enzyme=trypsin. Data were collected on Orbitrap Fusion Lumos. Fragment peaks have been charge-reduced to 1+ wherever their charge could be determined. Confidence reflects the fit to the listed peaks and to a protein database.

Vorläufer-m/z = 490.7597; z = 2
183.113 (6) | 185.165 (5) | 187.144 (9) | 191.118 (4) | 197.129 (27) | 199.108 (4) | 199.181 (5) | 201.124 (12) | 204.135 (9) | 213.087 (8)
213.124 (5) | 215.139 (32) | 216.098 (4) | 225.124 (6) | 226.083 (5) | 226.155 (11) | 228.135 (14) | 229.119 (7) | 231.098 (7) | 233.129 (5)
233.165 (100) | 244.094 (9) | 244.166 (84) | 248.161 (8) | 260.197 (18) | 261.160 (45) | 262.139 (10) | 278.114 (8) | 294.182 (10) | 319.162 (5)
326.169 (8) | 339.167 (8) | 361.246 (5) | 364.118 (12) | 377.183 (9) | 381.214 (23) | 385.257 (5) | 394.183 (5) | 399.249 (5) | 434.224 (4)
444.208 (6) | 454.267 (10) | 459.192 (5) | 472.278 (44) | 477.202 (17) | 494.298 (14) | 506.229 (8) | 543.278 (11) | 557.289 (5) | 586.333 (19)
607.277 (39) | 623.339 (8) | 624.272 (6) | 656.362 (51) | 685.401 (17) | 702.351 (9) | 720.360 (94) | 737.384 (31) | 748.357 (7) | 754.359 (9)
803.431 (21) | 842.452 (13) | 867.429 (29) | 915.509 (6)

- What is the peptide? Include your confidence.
  LFLTM[Oxidation]DPK
Reliability: confident, 99%
Next best: nothing close

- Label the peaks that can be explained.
  226.155 = y2-H2O, 233.165 = a2, 244.166 = y2, 261.160 = b2, 364.118 = internal TM[Oxidation]D, 477.202 = internal LTM[Oxidation]D, 506.229 = y4, 543.278 = y5-CH4SO, 607.277 = y5, 656.362 = y6-CH4SO, 702.351 = y6-H2O, 720.360 = y6, 803.431 = y7-CH4SO, 867.429 = y7

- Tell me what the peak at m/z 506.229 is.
  The ion at m/z 506.229 is y4, corresponding to the last 4 residues (MDPK), charge 1+.

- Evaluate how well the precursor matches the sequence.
  From the calculated m/z, 490.7597, an error of 0.0 ppm follows.

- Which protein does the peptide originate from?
  Midasin (MDN1, Q12019), residues 2258 to 2265.